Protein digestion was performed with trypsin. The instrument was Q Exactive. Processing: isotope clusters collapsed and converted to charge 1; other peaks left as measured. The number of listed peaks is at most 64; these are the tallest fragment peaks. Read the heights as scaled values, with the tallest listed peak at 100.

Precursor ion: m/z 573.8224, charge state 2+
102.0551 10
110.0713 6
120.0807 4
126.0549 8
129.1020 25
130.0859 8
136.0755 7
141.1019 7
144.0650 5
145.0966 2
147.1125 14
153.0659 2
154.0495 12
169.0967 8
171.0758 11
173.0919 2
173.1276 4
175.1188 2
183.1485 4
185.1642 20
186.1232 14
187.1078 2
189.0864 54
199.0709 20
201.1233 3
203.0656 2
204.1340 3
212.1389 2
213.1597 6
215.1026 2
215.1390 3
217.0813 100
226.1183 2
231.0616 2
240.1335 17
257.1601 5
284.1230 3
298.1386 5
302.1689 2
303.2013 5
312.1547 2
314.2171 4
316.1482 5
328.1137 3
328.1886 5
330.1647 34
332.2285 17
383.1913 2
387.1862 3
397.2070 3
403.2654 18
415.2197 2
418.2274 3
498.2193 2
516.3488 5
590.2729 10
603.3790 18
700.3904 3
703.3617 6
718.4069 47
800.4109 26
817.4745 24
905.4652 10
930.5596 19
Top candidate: SELVDSIAK[Carbamidomethyl]K (prob. 0.75)
Fragment ions: 147.11 is y(1), 332.23 is y(2), 403.27 is y(3), 516.35 is y(4), 603.38 is y(5), 718.41 is y(6), 817.47 is y(7), 930.56 is y(8), 217.08 is b(2), 330.16 is b(3), 129.10 is y(1)-H2O, 130.09 is y(1)-NH3, 314.22 is y(2)-H2O, 700.39 is y(6)-H2O, 199.07 is b(2)-H2O, 312.15 is b(3)-H2O, 189.09 is a(2), 302.17 is a(3), 173.13 is internal SI-CO, 185.16 is internal LV-CO, 187.11 is internal VD-CO, 201.12 is internal SI, 203.07 is internal DS, 213.16 is internal LV, 215.10 is internal VD, 257.16 is internal AK[Carbamidomethyl], 298.14 is internal DSI-H2O, 316.15 is internal DSI, 328.19 is internal LVD, 387.19 is internal DSIA, 415.22 is internal LVDS, 102.06 is immonium E